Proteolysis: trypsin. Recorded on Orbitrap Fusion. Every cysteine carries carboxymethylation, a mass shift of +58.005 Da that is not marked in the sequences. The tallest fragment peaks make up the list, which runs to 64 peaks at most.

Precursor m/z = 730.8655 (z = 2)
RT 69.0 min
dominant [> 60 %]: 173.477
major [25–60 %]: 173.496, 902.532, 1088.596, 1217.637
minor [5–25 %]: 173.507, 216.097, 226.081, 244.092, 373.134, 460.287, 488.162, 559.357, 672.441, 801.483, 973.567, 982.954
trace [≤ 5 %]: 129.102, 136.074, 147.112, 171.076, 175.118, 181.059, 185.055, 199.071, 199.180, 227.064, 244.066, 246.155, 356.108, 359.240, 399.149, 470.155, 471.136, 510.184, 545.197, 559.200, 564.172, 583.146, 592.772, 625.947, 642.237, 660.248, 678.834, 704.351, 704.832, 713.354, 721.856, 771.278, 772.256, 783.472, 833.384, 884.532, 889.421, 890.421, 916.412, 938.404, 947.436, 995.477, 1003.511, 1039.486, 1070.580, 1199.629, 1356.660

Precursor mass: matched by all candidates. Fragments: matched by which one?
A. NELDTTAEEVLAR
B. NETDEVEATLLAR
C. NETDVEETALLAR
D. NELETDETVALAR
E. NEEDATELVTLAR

Answer: E

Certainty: 99%
Identified fragments: 175.118 = y1, 216.097 = a2, 226.081 = b2-H2O, 227.064 = b2-NH3, 244.092 = b2, 246.155 = y2, 356.108 = b3-NH3, 359.240 = y3, 373.134 = b3, 460.287 = y4, 470.155 = b4-H2O, 471.136 = b4-NH3, 488.162 = b4, 559.200 = b5, 559.357 = y5, 642.237 = b6-H2O, 660.248 = b6, 672.441 = y6, 721.856 = prec-H2O²⁺, 771.278 = b7-H2O, 772.256 = b7-NH3, 783.472 = y7-H2O, 801.483 = y7, 902.532 = y8, 973.567 = y9, 1070.580 = y10-H2O, 1088.596 = y10, 1199.629 = y11-H2O, 1217.637 = y11